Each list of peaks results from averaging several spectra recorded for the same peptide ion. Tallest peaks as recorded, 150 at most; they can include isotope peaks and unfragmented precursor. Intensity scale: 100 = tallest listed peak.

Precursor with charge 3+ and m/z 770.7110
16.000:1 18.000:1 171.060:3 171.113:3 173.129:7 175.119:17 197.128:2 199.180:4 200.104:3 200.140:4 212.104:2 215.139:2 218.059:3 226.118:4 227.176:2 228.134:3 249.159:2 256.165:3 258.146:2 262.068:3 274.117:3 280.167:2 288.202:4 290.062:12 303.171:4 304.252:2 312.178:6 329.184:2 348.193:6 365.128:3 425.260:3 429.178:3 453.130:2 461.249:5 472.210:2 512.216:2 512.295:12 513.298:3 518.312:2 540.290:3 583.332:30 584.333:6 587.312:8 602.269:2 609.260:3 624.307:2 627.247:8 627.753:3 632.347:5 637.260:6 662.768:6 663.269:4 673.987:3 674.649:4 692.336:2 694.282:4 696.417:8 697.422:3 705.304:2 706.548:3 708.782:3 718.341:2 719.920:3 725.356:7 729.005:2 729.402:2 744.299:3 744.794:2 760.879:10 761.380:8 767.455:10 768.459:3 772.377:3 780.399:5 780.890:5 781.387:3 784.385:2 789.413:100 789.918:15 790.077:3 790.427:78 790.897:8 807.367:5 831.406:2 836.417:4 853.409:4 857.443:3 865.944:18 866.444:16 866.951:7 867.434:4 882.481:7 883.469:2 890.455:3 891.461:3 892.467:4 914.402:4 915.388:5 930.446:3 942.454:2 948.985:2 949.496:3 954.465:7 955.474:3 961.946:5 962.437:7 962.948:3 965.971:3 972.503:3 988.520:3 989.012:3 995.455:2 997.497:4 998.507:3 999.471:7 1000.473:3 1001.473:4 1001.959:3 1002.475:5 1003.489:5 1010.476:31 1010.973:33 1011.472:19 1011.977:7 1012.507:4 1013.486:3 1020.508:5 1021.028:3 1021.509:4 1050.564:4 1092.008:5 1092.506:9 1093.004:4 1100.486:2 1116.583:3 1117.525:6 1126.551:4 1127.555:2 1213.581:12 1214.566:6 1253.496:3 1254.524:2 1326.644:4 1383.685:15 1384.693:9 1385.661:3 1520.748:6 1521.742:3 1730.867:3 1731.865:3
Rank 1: ALYPC[Dioxidation]PLHGISEDDAIASIHR
Probability correct: 99%
Could also be: nothing close
Calculated mass: 2309.1110 Da; Backbone bonds with an ion: 15 of 20; Species: Escherichia coli; Order taken from the database: A1-Y3, P4-C5, P6-L7, G9-I10
Matched peaks: 583.332: y5; 865.944: y16(2+); 175.119: y1; 866.444: y16(2+) M+1; 1383.685: y13; 512.295: y4; 1213.581: y11; 760.879: y14(2+); 767.455: y7; 1384.693: y13 M+1; 761.380: y14(2+) M+1; 696.417: y6; 866.951: y16(2+) M+2; 882.481: y8; 1214.566: y11 M+1; 1520.748: y14; 348.193: b3; 584.333: y5 M+1; 312.178: y2; 1126.551: y10; 997.497: y9; 1521.742: y14 M+1; 998.507: y9 M+1; 697.422: y6 M+1; 425.260: y3; 768.459: y7 M+1; 513.298: y4 M+1; 1730.867: y16; 1731.865: y16 M+1; 256.165: int. AIA; 772.377: b7-18; 1127.555: y10 M+1; 258.146: int. GIS; 518.312: int. PLHGI

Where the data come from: The sample derives from Escherichia coli. Tandem mass spectra were obtained by HCD.